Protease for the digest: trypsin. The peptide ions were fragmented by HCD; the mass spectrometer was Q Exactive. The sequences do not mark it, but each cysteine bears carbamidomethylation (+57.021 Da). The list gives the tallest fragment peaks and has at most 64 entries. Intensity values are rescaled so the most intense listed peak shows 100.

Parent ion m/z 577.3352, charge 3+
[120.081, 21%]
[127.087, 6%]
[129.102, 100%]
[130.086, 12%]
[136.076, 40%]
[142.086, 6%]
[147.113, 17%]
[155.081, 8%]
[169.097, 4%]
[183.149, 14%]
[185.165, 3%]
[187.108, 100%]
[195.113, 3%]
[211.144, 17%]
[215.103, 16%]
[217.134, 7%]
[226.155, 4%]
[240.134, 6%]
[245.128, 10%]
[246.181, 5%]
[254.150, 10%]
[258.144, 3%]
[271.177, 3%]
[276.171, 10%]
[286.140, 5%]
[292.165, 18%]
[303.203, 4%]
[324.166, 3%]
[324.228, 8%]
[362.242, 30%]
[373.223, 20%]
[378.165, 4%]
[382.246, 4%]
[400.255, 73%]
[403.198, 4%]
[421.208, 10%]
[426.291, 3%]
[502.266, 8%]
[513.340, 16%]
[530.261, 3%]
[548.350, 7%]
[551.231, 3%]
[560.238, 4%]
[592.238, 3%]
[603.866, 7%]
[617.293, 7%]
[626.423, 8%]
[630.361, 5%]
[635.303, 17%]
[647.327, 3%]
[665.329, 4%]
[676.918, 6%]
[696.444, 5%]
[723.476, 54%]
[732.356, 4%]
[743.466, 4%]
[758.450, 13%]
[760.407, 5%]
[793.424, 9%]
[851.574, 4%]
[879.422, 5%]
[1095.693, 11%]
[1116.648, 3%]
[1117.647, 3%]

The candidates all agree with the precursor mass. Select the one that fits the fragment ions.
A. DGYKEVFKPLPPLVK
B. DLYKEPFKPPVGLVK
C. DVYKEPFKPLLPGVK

Choice C, DVYKEPFKPLLPGVK.

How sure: 0.99
Assigned peaks:
120.08,imm. F
127.09,PG-CO internal
129.10,y1-H2O
130.09,y1-NH3
136.08,imm. Y
147.11,y1
155.08,PG internal
183.15,PL-CO internal
187.11,a2
211.14,PL internal
215.10,b2
217.13,PF-CO internal
226.16,KP internal
240.13,KE-H2O internal
245.13,PF internal
246.18,y2
254.15,PGV internal
258.14,KE internal
276.17,FK internal
292.17,YK internal
303.20,y3
324.23,PLL internal
362.24,y7²⁺
373.22,PFK internal
378.17,b3
382.25,y4-H2O
400.26,y4
403.20,YKE-H2O internal
421.21,YKE internal
426.29,y8²⁺
502.27,KEPF internal
513.34,y5
548.35,y10²⁺
603.87,y11-H2O²⁺
617.29,b5-H2O
626.42,y6
635.30,b5
676.92,y12²⁺
696.44,PFKPLL internal
723.48,y7
732.36,b6
758.45,y13²⁺
851.57,y8
879.42,b7
1095.69,y10